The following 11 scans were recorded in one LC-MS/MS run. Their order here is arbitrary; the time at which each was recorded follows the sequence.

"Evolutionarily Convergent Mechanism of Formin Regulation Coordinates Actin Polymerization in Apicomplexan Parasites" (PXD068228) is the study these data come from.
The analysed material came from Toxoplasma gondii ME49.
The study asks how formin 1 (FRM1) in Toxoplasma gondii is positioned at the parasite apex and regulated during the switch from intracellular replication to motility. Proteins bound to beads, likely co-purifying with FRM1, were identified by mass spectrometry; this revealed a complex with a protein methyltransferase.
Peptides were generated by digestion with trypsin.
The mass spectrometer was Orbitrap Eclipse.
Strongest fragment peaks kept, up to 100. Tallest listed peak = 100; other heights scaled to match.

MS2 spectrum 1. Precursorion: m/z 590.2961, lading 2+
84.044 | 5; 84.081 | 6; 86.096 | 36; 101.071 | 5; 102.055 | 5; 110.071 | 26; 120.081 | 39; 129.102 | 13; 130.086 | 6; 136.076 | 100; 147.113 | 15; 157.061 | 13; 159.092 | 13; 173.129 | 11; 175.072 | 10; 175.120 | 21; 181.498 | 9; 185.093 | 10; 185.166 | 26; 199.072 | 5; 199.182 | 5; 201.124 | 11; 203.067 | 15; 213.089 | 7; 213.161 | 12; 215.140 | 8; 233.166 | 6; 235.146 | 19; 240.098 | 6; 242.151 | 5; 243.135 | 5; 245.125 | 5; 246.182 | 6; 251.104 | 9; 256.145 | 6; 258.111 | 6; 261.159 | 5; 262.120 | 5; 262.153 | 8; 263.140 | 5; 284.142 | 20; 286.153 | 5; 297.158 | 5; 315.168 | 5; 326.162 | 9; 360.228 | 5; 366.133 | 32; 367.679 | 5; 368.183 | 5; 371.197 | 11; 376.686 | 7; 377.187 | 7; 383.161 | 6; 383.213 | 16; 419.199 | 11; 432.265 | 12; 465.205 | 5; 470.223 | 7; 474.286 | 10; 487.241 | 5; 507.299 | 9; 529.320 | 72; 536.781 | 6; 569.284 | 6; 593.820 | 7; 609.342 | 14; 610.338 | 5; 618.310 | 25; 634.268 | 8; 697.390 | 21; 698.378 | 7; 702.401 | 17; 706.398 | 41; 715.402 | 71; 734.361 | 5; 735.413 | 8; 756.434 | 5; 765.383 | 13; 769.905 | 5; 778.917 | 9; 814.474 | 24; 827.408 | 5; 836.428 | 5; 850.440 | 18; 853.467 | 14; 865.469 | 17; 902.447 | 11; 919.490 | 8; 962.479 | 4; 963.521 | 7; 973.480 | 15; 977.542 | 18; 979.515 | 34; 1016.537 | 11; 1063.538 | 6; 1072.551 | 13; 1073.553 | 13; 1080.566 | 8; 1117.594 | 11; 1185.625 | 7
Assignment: SDYVWPWVK (99%)
Ion assignments: imm(K-NH3) at 84.081, y1-H2O at 129.102, y1-NH3 at 130.086, imm(Y) at 136.076, y1 at 147.113, imm(W) at 159.092, a2 at 175.072, b2 at 203.067, y2 at 246.182, b3 at 366.133, internal-VWP at 383.213, y3 at 432.265, b4 at 465.205, internal-WPW at 470.223, y4 at 529.320, y5-NH3 at 698.378, y5 at 715.402, y6 at 814.474, y7 at 977.542
Eluted at 83.6 min

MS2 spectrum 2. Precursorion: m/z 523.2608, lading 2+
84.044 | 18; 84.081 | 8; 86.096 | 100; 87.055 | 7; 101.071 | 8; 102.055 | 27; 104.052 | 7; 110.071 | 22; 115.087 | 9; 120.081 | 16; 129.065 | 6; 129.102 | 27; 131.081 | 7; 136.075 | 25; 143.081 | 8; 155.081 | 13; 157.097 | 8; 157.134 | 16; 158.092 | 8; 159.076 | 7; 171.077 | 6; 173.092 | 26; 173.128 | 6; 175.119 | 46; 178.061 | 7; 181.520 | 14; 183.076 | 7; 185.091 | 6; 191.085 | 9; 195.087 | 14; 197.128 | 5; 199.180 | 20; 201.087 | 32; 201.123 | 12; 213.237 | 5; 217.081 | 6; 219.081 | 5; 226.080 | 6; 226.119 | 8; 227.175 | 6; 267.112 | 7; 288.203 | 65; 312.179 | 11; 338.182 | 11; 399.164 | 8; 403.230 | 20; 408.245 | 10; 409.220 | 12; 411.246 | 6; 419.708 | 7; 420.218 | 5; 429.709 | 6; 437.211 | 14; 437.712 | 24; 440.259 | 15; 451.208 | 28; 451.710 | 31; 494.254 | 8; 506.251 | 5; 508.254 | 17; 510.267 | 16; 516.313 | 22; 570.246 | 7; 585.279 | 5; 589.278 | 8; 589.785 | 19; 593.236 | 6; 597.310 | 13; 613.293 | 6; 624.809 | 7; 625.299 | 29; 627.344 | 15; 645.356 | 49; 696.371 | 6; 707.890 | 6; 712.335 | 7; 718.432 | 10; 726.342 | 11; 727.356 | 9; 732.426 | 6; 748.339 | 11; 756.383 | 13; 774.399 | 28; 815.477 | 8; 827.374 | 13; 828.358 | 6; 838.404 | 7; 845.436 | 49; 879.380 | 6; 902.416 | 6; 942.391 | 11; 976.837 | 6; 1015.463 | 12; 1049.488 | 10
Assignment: EAAEELDLR (99%)
Ion assignments: imm(E-H2O) at 84.044, imm(L/I) at 86.096, a1 at 102.055, y1-NH3 at 158.092, a2 at 173.092, y1 at 175.119, b2-H2O at 183.076, b2 at 201.087, y2 at 288.203, y3 at 403.230, y4 at 516.313, y5-H2O at 627.344, y5 at 645.356, y6-H2O at 756.383, y6 at 774.399, y7 at 845.436
Eluted at 38.1 min

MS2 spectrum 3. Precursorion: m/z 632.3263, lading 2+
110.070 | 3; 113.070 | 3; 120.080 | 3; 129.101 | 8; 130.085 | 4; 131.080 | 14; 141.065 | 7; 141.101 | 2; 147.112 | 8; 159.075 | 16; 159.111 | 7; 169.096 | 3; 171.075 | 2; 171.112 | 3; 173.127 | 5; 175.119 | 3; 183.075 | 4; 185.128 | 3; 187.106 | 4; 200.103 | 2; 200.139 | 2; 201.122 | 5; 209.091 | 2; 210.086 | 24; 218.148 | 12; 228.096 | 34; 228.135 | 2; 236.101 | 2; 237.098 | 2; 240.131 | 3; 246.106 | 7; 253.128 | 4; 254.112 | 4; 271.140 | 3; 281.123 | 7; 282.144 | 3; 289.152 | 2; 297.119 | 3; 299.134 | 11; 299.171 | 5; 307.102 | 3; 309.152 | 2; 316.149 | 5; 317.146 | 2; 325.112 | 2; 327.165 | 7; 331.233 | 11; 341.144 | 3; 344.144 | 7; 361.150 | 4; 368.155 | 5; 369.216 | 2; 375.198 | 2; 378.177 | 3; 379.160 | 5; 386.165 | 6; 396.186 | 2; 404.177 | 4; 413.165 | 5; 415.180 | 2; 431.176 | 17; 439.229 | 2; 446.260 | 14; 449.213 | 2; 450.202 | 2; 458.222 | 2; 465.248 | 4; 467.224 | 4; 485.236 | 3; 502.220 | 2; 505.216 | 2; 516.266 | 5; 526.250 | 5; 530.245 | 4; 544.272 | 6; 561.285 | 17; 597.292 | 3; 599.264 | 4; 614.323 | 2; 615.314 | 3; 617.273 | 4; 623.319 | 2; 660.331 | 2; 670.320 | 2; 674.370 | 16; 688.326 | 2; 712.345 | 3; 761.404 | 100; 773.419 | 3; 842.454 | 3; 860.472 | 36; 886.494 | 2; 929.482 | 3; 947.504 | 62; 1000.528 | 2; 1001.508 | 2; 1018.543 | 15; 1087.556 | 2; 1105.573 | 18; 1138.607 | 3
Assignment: GTSASVSIDDIAK (99%)
Ion assignments: y1-H2O at 129.101, y1-NH3 at 130.085, a2 at 131.080, b2-H2O at 141.065, y1 at 147.112, b2 at 159.075, internal-SV-CO at 159.111, internal-SV-H2O at 169.096, internal-IA at 185.128, internal-SV at 187.106, y2-H2O at 200.139, y2-NH3 at 201.122, y2 at 218.148, b3-H2O at 228.096, b3 at 246.106, a4 at 289.152, b4-H2O at 299.134, internal-SID at 316.149, b4 at 317.146, y3 at 331.233, internal-IDD at 344.144, b5-H2O at 386.165, b5 at 404.177, internal-DDIA at 415.180, internal-SIDD at 431.176, y4 at 446.260, y9-H2O++ at 465.248, b6-H2O at 485.236, y5 at 561.285, prec-H2O++ at 623.319, y6 at 674.370, y7 at 761.404, y8-H2O at 842.454, y8 at 860.472, y9-H2O at 929.482, y9 at 947.504, y10-H2O at 1000.528, y10-NH3 at 1001.508, y10 at 1018.543, y11-H2O at 1087.556, y11 at 1105.573
Eluted at 49.7 min

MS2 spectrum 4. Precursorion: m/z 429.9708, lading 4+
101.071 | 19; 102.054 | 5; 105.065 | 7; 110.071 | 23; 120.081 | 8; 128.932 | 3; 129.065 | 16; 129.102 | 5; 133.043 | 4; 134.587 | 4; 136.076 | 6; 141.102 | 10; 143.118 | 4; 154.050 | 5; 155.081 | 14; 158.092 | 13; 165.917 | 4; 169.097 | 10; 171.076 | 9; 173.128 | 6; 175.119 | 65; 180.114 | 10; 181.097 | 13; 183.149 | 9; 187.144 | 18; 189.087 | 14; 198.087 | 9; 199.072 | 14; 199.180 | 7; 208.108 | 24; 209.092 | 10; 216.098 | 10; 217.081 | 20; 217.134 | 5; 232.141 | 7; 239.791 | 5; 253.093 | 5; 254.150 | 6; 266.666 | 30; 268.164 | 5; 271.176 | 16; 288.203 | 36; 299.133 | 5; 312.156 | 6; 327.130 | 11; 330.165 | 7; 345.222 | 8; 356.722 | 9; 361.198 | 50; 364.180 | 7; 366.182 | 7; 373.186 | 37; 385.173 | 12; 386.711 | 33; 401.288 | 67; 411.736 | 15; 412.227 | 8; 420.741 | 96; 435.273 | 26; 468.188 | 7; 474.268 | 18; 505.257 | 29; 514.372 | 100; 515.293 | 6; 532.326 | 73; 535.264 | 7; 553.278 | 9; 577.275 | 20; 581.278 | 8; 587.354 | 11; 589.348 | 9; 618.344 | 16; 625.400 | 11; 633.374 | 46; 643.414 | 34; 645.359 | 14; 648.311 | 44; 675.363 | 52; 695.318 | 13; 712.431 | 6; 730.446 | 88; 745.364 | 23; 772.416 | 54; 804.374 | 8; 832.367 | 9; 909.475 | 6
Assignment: LSQDHLNHPGIC(cam)LGR (99%)
Ion assignments: imm(Q) at 101.071, imm(H) at 110.071, imm(C(cam)) at 133.043, y1-NH3 at 158.092, a2 at 173.128, y1 at 175.119, y2 at 232.141, b3-NH3 at 312.156, y3 at 345.222, y7++ at 386.711, internal-SQDH at 468.188, y4 at 505.257, y14+++ at 535.264, a5 at 553.278, b5 at 581.278, y5 at 618.344, y6 at 675.363, y7 at 772.416, y8 at 909.475
Eluted at 36.2 min

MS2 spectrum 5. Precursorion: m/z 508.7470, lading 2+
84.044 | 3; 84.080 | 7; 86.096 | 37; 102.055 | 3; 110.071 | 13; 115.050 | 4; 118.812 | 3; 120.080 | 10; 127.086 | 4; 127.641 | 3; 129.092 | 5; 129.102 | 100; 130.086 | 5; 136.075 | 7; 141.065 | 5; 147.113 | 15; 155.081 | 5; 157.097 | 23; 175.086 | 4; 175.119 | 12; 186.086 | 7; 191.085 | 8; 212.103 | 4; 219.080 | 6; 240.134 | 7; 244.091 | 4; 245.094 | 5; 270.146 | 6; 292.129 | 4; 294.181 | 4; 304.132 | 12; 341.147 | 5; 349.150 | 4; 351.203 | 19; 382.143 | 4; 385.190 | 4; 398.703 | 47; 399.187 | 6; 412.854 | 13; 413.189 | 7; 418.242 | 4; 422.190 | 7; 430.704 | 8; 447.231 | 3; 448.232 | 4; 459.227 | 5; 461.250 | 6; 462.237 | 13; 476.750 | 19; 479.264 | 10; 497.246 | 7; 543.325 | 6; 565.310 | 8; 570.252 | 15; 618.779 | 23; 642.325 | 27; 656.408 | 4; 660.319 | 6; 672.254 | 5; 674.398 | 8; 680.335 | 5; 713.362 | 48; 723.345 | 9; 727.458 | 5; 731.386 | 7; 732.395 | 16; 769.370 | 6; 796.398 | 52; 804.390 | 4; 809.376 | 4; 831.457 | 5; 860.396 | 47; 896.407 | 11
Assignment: GVM(ox)AYQGFK (99%)
Ion assignments: imm(Q-NH3) at 84.044, imm(K-NH3) at 84.080, imm(F) at 120.080, a2 at 129.102, y1-NH3 at 130.086, imm(Y) at 136.075, y1 at 147.113, b2 at 157.097, internal-QG at 186.086, internal-M(ox)A-CO at 191.085, internal-M(ox)A at 219.080, y4++ at 240.134, internal-YQ at 292.129, y2 at 294.181, b3 at 304.132, internal-YQG at 349.150, y3 at 351.203, internal-M(ox)AY at 382.143, y7-CH4SO++ at 398.703, y7-NH3++ at 422.190, y7++ at 430.704, y4-H2O at 461.250, y4-NH3 at 462.237, prec-CH4SO++ at 476.750, y4 at 479.264, y5 at 642.325, y6 at 713.362, y7-CH4SO at 796.398, y7 at 860.396
Eluted at 29.1 min

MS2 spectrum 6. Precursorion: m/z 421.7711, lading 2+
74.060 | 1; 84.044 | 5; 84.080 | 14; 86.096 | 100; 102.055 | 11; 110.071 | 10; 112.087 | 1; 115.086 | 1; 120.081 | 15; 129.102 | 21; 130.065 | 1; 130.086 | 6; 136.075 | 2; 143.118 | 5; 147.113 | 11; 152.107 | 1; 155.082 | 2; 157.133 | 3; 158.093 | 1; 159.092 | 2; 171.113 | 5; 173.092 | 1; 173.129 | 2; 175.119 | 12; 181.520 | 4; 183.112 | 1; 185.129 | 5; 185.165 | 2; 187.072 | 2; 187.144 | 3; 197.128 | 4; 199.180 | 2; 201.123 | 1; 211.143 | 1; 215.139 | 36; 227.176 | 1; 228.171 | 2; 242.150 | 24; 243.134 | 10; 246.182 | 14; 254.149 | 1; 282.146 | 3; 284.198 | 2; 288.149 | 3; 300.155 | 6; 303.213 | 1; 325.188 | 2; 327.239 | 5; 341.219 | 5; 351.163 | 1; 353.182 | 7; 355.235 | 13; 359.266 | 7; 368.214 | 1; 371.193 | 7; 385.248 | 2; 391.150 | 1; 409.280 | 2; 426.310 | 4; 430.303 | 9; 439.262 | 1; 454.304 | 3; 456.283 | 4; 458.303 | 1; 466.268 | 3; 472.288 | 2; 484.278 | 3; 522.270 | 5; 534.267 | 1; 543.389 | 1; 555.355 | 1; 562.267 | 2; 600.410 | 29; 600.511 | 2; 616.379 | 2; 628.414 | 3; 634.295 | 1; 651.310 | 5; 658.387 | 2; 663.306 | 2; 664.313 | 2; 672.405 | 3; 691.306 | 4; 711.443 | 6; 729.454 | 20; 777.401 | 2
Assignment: LEGIALVK (99%)
Ion assignments: imm(E-H2O) at 84.044, imm(K-NH3) at 84.080, imm(L/I) at 86.096, imm(E) at 102.055, y1-H2O at 129.102, y1-NH3 at 130.086, internal-GI-CO at 143.118, y1 at 147.113, internal-IA-CO at 157.133, internal-GI at 171.113, internal-IA at 185.129, internal-EG at 187.072, a2 at 215.139, y2-H2O at 228.171, internal-GIA at 242.150, b2 at 243.134, y2 at 246.182, b3-H2O at 282.146, internal-ALV at 284.198, b3 at 300.155, internal-GIAL at 355.235, y3 at 359.266, internal-EGIA at 371.193, y4 at 430.303, a5 at 456.283, b5-H2O at 466.268, b5 at 484.278, y5 at 543.389, y6 at 600.410, y7-H2O at 711.443, y7 at 729.454
Eluted at 53.0 min

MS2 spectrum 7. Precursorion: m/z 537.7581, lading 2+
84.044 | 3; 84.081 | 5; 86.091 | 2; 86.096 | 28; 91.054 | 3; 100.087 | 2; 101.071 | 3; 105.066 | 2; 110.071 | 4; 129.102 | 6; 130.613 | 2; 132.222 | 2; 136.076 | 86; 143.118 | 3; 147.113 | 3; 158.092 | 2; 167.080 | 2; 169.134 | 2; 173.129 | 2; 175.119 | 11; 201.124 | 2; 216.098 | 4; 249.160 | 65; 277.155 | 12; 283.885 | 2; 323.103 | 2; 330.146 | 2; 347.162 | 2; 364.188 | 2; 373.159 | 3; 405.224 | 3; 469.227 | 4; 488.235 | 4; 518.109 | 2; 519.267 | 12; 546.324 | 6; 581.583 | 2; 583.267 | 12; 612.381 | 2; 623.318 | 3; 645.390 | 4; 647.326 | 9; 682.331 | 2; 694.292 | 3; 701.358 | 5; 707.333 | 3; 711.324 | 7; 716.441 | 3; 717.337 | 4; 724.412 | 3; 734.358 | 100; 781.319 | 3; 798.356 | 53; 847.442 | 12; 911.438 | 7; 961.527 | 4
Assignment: YLSQNFM(ox)R (99%)
Ion assignments: imm(Q-NH3) at 84.044, imm(L/I) at 86.096, imm(Q) at 101.071, imm(Y) at 136.076, y1-NH3 at 158.092, internal-LS-CO at 173.129, y1 at 175.119, internal-LS at 201.124, internal-SQ at 216.098, a2 at 249.160, b2 at 277.155, b3 at 364.188, y3-CH4SO at 405.224, y3 at 469.227, y4-CH4SO at 519.267, y4 at 583.267, y5-CH4SO at 647.326, y5-NH3 at 694.292, y5 at 711.324, y6-CH4SO at 734.358, y6 at 798.356, y7-CH4SO at 847.442, y7 at 911.438
Eluted at 28.2 min

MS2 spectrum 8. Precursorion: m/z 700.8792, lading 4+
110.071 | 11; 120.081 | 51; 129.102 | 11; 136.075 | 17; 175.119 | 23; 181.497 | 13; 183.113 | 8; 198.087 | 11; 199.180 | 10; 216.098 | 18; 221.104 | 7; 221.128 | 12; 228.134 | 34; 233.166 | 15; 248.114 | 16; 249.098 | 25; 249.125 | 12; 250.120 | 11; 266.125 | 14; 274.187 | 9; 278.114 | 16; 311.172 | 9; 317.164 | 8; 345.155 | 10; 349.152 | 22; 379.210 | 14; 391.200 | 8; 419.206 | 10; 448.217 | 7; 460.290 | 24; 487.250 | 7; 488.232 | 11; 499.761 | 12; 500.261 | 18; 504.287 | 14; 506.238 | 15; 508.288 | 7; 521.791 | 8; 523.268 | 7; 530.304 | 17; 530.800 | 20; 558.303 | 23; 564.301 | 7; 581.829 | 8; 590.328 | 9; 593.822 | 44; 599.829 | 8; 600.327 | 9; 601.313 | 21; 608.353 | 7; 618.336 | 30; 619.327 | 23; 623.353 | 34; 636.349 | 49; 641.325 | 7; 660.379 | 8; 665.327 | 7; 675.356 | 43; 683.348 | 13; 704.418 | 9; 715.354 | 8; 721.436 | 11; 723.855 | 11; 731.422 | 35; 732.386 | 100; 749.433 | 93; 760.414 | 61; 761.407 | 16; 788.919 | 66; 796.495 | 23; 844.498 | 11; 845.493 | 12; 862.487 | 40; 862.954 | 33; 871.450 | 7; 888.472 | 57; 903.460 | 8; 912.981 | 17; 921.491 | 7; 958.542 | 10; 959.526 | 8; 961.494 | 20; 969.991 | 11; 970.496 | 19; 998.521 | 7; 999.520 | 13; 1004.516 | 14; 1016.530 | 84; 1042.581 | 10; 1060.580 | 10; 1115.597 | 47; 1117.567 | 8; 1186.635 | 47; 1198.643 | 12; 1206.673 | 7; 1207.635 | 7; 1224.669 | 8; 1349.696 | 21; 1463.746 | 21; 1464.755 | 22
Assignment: QHIGSLLLNTFINYAVQQHYSVVR (99%)
Ion assignments: imm(H) at 110.071, imm(F) at 120.081, imm(Y) at 136.075, y1 at 175.119, internal-NT-H2O at 198.087, internal-NT at 216.098, internal-TF-CO at 221.128, internal-LN at 228.134, b2-H2O at 248.114, b2-NH3 at 249.098, internal-TF at 249.125, internal-NY-CO at 250.120, b2 at 266.125, y2 at 274.187, internal-NY at 278.114, internal-NYA at 349.152, b3 at 379.210, internal-INY at 391.200, b4-NH3 at 419.206, internal-NYAV at 448.217, y4 at 460.290, y8-H2O++ at 499.761, y8-NH3++ at 500.261, b5-NH3 at 506.238, b5 at 523.268, b10-H2O++ at 530.304, b10-NH3++ at 530.800, y9++ at 558.303, y10++ at 593.822, a6 at 608.353, b6-H2O at 618.336, b6-NH3 at 619.327, y5 at 623.353, b6 at 636.349, b12-H2O++ at 660.379, y11++ at 675.356, a7 at 721.436, y12-NH3++ at 723.855, b7-H2O at 731.422, b7 at 749.433, y6 at 760.414, y13++ at 788.919, b8-H2O at 844.498, b8-NH3 at 845.493, y7-NH3 at 871.450, y7 at 888.472, y15++ at 912.981, b9-H2O at 958.542, b9-NH3 at 959.526, y16-NH3++ at 961.494, y16++ at 969.991, y16++ iso1 at 970.496, y8-H2O at 998.521, y8 at 1016.530, b10-NH3 at 1060.580, y9 at 1115.597, y10 at 1186.635, b11-H2O at 1206.673, b11 at 1224.669, y11 at 1349.696, y12 at 1463.746, y12 iso1 at 1464.755
Eluted at 105.3 min

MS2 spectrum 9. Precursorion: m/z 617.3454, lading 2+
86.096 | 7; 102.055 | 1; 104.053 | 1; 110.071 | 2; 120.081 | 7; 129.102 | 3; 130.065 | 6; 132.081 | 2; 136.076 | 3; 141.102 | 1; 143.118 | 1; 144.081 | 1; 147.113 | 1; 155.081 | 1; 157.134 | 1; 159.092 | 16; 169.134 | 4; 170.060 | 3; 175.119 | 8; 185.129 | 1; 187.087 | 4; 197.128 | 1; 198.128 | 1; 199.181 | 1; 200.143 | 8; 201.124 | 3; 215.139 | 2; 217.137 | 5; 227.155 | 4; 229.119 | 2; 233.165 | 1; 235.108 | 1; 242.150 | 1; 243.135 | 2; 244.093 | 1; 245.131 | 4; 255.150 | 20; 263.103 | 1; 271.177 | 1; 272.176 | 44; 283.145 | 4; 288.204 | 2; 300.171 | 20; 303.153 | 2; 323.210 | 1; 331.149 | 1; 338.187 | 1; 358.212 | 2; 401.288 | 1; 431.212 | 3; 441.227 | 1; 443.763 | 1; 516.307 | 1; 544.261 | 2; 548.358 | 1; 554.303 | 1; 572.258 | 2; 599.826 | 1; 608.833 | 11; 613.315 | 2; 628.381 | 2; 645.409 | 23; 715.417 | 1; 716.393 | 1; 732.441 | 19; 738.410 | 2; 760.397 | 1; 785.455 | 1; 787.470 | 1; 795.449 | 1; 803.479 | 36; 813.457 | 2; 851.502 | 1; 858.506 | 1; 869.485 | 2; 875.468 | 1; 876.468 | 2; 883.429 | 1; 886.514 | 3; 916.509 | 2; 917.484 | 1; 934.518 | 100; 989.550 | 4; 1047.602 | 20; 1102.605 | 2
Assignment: WLMASPFLLR (99%)
Ion assignments: imm(L/I) at 86.096, imm(M) at 104.053, imm(F) at 120.081, imm(W) at 159.092, y1 at 175.119, internal-LM-CO at 217.137, internal-LM at 245.131, y2-NH3 at 271.177, a2 at 272.176, y2 at 288.204, b2 at 300.171, y5++ at 323.210, y6-NH3++ at 358.212, y3 at 401.288, b3 at 431.212, y4 at 548.358, prec-NH3++ at 608.833, y5-NH3 at 628.381, y5 at 645.409, y6-NH3 at 715.417, y6 at 732.441, y7 at 803.479, y8-H2O at 916.509, y8 at 934.518, y9 at 1047.602
Eluted at 100.8 min

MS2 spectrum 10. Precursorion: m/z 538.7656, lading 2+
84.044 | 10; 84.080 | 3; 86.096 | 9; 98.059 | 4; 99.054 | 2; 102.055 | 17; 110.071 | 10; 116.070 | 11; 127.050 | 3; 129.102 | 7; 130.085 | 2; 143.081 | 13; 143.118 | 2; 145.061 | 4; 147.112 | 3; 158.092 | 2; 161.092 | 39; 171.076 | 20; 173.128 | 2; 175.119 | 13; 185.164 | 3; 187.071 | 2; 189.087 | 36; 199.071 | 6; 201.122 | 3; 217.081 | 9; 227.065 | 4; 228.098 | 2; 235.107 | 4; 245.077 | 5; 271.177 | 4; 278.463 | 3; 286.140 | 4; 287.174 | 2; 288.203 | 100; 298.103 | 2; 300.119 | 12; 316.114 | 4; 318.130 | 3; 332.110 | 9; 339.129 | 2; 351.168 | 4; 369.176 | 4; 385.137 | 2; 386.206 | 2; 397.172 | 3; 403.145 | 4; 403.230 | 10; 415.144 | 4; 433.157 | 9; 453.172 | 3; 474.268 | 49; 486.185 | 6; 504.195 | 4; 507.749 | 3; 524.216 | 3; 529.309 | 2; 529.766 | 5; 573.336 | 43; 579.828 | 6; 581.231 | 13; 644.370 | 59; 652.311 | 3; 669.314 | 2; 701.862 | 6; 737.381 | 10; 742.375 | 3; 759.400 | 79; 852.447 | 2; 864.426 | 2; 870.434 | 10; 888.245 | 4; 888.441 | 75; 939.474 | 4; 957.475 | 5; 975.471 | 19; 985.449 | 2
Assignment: TSEDAVADLR (99%)
Ion assignments: imm(E-H2O) at 84.044, imm(L/I) at 86.096, imm(E) at 102.055, y1-NH3 at 158.092, a2 at 161.092, b2-H2O at 171.076, y1 at 175.119, internal-DA at 187.071, b2 at 189.087, internal-SE-H2O at 199.071, internal-SE at 217.081, internal-ED-H2O at 227.065, internal-ED at 245.077, y2-NH3 at 271.177, internal-DAV at 286.140, y5++ at 287.174, y2 at 288.203, internal-EDA-H2O at 298.103, b3-H2O at 300.119, internal-EDA at 316.114, b3 at 318.130, internal-SED at 332.110, y3-NH3 at 386.206, internal-SEDA at 403.145, y3 at 403.230, b4-H2O at 415.144, b4 at 433.157, y4 at 474.268, b5-H2O at 486.185, b5 at 504.195, prec-H2O++ at 529.766, y5 at 573.336, y6 at 644.370, y7-NH3 at 742.375, y7 at 759.400, y8-H2O at 870.434, y8 at 888.441, y9-H2O at 957.475, y9 at 975.471
Eluted at 31.3 min

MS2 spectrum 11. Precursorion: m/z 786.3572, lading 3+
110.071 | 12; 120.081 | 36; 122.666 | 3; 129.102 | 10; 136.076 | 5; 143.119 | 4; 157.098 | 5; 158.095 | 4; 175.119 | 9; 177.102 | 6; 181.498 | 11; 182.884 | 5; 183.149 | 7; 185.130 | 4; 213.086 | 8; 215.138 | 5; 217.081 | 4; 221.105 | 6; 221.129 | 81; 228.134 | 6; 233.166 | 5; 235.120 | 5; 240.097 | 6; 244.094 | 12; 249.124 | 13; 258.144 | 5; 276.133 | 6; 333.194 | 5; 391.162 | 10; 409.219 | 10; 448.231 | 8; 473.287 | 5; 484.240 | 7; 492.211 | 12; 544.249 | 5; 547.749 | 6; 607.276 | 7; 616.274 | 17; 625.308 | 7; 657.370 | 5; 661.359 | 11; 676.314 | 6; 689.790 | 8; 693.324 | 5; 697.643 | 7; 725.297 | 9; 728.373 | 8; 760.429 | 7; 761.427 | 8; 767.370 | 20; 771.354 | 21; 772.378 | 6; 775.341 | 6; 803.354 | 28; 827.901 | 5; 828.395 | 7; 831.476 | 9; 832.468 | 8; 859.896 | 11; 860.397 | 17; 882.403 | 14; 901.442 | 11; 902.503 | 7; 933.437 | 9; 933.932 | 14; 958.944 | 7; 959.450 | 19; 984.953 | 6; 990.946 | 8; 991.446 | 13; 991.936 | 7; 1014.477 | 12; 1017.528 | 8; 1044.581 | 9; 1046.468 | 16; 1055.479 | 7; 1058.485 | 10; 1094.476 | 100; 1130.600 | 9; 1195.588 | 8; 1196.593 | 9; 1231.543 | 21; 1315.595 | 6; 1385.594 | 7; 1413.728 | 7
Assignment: TFQDFLGVAM(ox)HPDDTQESFR (99%)
Ion assignments: imm(H) at 110.071, imm(F) at 120.081, internal-GV-CO at 129.102, internal-GV at 157.098, y1-NH3 at 158.095, y1 at 175.119, internal-PD at 213.086, internal-DT at 217.081, a2 at 221.129, internal-GVA at 228.134, internal-HP at 235.120, internal-QD at 244.094, b2 at 249.124, internal-FQ at 276.133, internal-FQD at 391.162, y3 at 409.219, b4 at 492.211, y9++ at 547.749, y10-H2O++ at 607.276, y10++ at 616.274, y11++ at 689.790, y12++ at 725.297, y6 at 767.370, y14-CH4SO++ at 771.354, y14++ at 803.354, y15-CH4SO++ at 827.901, y15-CH4SO++ iso1 at 828.395, y15++ at 859.896, y15++ iso1 at 860.397, y7 at 882.403, y16++ at 933.437, y16++ iso1 at 933.932, y17-CH4SO++ at 958.944, y17++ at 990.946, y17++ iso1 at 991.446, y18-NH3++ at 1046.468, y9 at 1094.476, y10 at 1231.543
Eluted at 80.5 min